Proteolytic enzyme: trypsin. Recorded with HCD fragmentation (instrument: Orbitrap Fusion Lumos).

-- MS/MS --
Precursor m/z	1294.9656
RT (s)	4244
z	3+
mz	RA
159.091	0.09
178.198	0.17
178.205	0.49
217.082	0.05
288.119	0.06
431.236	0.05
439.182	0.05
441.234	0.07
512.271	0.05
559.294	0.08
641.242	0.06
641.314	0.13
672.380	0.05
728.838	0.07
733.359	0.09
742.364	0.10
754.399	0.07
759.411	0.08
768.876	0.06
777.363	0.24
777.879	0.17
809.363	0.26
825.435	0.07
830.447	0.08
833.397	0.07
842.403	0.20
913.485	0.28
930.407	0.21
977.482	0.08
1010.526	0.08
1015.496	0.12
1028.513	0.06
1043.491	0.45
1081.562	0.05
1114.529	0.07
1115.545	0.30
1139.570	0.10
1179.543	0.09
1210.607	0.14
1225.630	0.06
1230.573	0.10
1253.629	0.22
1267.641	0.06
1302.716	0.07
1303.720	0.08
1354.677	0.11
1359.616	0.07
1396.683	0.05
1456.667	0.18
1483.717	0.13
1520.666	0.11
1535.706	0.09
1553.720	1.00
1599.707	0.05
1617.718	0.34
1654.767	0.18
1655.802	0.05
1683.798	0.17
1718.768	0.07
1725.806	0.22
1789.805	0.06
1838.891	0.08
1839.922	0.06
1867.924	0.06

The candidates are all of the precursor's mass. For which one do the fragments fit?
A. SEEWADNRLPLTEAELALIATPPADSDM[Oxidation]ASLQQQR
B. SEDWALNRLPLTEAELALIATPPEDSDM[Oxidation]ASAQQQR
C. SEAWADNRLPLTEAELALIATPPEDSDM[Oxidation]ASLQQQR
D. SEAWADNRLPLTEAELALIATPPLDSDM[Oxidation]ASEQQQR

C, which is SEAWADNRLPLTEAELALIATPPEDSDM[Oxidation]ASLQQQR. b and y ions with a match: 8 for A, 4 for B, 24 for C and 19 for D.

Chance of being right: 0.99
Ion assignments: Imm-W 159.091 | b2 217.082 | b3 288.119 | y3 431.236 | PPED internal 439.182 | PLTE internal 441.234 | PLTEA internal 512.271 | y4 559.294 | PPEDSD internal 641.242 | PLTEAE internal 641.314 | y5 672.380 | b13-H2O 2+ 733.359 | b13 2+ 742.364 | y6 759.411 | b14-H2O 2+ 768.876 | y14-CH4SO 2+ 777.363 | b14 2+ 777.879 | y14 2+ 809.363 | y7 830.447 | b15-H2O 2+ 833.397 | b15 2+ 842.403 | y8-CH4SO 913.485 | b8 930.407 | y8 977.482 | a9 1015.496 | y9-CH4SO 1028.513 | b9 1043.491 | y10-CH4SO 1115.545 | y10 1179.543 | a11 1225.630 | y11-CH4SO 1230.573 | b11 1253.629 | b12 1354.677 | y12-CH4SO 1359.616 | y13-CH4SO 1456.667 | b13 1483.717 | y13 1520.666 | y14-CH4SO 1553.720 | y14-H2O 1599.707 | y14 1617.718 | y15-CH4SO 1654.767 | a15 1655.802 | b15 1683.798 | y15 1718.768 | y16-CH4SO 1725.806 | y16 1789.805 | y17-CH4SO 1838.891 | a17 1839.922 | b17 1867.924